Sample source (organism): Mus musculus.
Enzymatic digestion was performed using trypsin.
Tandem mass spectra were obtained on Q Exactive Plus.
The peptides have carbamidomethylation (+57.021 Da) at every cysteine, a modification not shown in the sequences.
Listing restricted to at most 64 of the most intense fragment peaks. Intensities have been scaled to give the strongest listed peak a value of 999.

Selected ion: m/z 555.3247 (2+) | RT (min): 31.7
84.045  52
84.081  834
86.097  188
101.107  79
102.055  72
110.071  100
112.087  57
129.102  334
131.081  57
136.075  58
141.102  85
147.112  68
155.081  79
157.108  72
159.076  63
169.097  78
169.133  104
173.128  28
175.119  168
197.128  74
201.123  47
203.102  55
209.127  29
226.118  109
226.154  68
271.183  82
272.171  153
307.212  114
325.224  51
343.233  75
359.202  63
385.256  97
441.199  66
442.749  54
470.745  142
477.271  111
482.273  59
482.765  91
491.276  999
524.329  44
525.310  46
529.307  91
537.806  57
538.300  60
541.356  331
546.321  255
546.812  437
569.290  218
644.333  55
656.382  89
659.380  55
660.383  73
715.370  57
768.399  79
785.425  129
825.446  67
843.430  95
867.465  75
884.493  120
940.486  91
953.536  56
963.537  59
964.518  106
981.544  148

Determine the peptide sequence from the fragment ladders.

For the precursor at m/z 555.3247 in charge state 2+, the neutral mass is 1108.635 Da.

Reading the y ions from the C-terminus, with water plus a proton (19.018) as the start:
y1 175.119: +156.101 = R
y2 272.171: +97.052 = P
y4 541.356: +269.185 = possibly L/I + R (order not shown)
y5 656.382: +115.026 = D
y6 785.425: +129.043 = E
y7 884.493: +99.068 = V
y8 981.544: +97.051 = P
What is left from the last y ion to MH+: 128.10 = K

Stepping through the b ions from the N-terminus, beginning from a proton (1.007):
b2 226.154: +225.147 = possibly K + P (order not shown)
b3 325.224: +99.070 = V
b5 569.290: +244.066 = possibly D + E (order not shown)

From these steps alone: KPVED[269.185]PR.

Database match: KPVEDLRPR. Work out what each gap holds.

Gap 269.185 -> LR (269.185)
Its calculated mass is 1108.635 Da, and the precursor gives 1108.635.

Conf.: 99%
Marked peaks: 491.276 [y(8)++], 84.081 [K-NH3 immonium], 546.812 [precursor-NH3++], 541.356 [y(4)], 546.321 [precursor-H2O++], 569.290 [b(5)], 86.097 [L/I immonium], 175.119 [y(1)], 272.171 [y(2)], 981.544 [y(8)], 785.425 [y(6)], 884.493 [y(7)], 307.212 [b(3)-H2O], 964.518 [y(8)-NH3], 169.133 [int. PV-CO], 482.765 [y(8)-NH3++], 656.382 [y(5)], 271.183 [y(4)++], 101.107 [a(1)], 768.399 [y(6)-NH3], 867.465 [y(7)-NH3], 197.128 [int. PV], 157.108 [y(1)-H2O], 102.055 [E immonium], 226.154 [b(2)], 441.199 [int. PVED], 482.273 [y(8)-H2O++], 963.537 [y(8)-H2O], 112.087 [R-NH3 immonium], 442.749 [y(7)++], 84.045 [E-H2O immonium], 325.224 [b(3)], 524.329 [y(4)-NH3], 209.127 [b(2)-NH3]